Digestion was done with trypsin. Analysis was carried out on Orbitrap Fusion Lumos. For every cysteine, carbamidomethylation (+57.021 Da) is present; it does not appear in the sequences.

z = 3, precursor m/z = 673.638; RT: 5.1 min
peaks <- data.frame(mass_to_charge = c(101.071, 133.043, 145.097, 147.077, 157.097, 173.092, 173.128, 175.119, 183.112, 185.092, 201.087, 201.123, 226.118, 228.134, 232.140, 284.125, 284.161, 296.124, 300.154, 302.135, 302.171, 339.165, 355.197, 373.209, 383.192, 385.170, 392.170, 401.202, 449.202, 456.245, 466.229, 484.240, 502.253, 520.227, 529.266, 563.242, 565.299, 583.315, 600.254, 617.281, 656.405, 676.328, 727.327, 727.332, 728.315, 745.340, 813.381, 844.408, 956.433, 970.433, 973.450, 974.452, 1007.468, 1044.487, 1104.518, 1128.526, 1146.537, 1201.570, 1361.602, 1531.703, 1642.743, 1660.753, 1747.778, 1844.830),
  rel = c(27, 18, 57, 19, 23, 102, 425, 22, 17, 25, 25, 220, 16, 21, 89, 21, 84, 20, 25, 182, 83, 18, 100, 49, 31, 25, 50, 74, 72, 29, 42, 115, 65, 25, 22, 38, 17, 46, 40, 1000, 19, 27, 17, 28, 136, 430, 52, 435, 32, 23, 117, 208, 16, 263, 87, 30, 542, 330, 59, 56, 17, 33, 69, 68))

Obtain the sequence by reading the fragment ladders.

Charge 3+ and m/z 673.638 put the neutral mass of the precursor at 2017.892 Da.

y series, reading in from the C-terminus, initial value water plus a proton (19.018):
y1 175.119: +156.101 = R
y2 232.140: +57.021 = G
y? 563.242: +331.102 = an unassigned stretch
y? 676.328: +113.086 = L/I
y? 813.381: +137.053 = H
y? 1007.468: +194.087 = possibly G + H, or P + P
y? 1104.518: +97.050 = P
y? 1201.570: +97.052 = P
y? 1361.602: +160.032 = C(+57.02)
y? 1531.703: +170.101 = possibly A + V, or G + L/I
y? 1660.753: +129.050 = E
y? 1747.778: +87.025 = S
y? 1844.830: +97.052 = P
From: last y ion; to: whole peptide (MH+); difference: 174.07 = perhaps S + S

These singly charged ions give only part of the sequence: (174.07 Da)PSE(170.101 Da)CPP(194.087 Da)HL(331.102 Da)GR. Mass does not tell L from I, so L stands for either.

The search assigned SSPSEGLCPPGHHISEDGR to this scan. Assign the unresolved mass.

Gap 174.07 -> SS (174.064)
Gap 170.101 -> GL (170.106)
Gap 194.087 -> GH (194.080)
Gap 331.102 -> SED (331.102)
Total: 2017.891 Da calculated, 2017.892 Da from the precursor.

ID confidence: high
Assignments:
133.043 Imm-C(cam)
147.077 a2
175.119 y1
232.140 y2
563.242 y5
676.328 y6
813.381 y7
1007.468 y9
1104.518 y10
1201.570 y11
1361.602 y12
1531.703 y14
1642.743 y15-H2O
1660.753 y15
1747.778 y16
1844.830 y17